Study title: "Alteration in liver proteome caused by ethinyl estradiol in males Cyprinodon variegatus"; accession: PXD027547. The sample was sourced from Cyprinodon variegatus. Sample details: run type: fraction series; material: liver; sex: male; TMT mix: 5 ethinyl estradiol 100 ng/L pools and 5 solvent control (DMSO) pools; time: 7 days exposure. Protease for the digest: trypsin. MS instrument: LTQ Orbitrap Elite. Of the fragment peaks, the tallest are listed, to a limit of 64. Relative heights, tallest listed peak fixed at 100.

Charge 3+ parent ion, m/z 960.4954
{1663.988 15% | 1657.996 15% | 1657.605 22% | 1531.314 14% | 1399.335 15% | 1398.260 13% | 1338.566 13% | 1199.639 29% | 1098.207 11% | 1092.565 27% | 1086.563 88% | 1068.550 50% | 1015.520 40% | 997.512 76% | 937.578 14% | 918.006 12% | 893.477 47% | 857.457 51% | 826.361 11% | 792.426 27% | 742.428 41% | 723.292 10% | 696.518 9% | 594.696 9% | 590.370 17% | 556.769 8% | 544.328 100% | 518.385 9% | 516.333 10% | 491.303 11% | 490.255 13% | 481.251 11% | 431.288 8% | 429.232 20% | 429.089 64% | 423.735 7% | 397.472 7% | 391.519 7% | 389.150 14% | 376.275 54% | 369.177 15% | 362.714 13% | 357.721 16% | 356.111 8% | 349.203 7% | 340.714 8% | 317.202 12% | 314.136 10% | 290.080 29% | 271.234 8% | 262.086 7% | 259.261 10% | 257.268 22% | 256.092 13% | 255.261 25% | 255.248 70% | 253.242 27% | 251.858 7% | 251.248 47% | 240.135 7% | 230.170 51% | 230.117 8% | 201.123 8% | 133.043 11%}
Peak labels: 376.275 y1 +K[TMT6plex]; 491.303 y2 +D; 590.370 y3 +V; 792.426 y5 +SD; 893.477 y6 +T; 1092.565 y8 +AQ; 317.202 b1 +[TMT6plex]-S; 544.328 b3 +IN; 742.428 b5 +PT; 857.457 b6 +D; 1015.520 b8 +GT; 1086.563 b9 +A; 1199.639 b10 +I; 997.512 b8-H2O; 1068.550 b9-H2O; 516.333 a3; 201.123 internal SL; 262.086 internal C[Carbamidomethyl]E-CO; 290.080 internal C[Carbamidomethyl]E; 314.136 internal PTD; 389.150 internal C[Carbamidomethyl]EV; 429.232 internal EVSL; 133.043 imm. C(cam); 230.170 whole tag
Possible peptides: {"[TMT6plex]-SINPTDGTAIC[Carbamidomethyl]EVSLAQTSDVDK[TMT6plex]": "confident, 99%"}
Matched intensity: 57% | Cleavages seen: 13 of 22 | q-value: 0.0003 | Taxon: Cyprinodon variegatus | Measured neutral mass: 2878.464 Da | Residues whose order the peaks leave open: I2-N3, P4-T5, G7-T8, C11-L15, A16-Q17, S19-D20